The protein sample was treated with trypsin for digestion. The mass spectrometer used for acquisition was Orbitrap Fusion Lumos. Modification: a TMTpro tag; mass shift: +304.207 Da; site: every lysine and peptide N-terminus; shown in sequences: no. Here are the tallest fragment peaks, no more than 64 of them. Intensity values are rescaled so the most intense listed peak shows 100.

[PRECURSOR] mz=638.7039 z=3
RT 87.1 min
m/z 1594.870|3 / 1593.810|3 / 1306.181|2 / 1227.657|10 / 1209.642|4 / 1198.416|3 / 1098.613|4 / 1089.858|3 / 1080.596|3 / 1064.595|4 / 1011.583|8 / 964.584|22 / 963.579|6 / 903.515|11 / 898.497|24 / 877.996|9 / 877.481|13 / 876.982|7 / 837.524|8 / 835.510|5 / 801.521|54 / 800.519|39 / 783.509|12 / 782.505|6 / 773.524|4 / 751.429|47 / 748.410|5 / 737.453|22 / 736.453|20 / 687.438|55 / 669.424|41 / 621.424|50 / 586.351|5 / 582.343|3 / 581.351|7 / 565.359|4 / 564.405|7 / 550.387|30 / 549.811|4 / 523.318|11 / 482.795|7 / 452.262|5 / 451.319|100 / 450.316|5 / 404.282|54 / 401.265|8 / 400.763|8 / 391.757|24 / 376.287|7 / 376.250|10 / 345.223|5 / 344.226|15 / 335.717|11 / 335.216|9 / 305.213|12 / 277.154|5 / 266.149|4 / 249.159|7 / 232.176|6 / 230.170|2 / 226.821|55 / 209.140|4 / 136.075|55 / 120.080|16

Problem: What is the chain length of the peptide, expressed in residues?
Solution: 11 amino acid residues.

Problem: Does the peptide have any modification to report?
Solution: Nope.

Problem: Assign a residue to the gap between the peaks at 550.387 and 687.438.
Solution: Observed 137.051, residue mass 137.059, matched to histidine (H).

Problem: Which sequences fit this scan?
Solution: AFIDFLSEHVK
Confidence: secure

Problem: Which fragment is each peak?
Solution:
- imm(F), 120.08
- intact tag, 305.21
- y3-NH3 2+, 335.72
- y3 2+, 344.23
- b1, 376.25
- y1, 451.32
- y5 2+, 452.26
- b2, 523.32
- y2, 550.39
- y7 2+, 582.34
- y3, 687.44
- b4, 751.43
- b5, 898.50
- y5, 903.52
- b6, 1011.58
- b7-H2O, 1080.60
- b7, 1098.61
- b8-H2O, 1209.64
- b8, 1227.66

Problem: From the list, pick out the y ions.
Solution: y1, y2, y3, y5 and y7.

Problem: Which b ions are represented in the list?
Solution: b1, b2, b4, b5, b6, b7 and b8.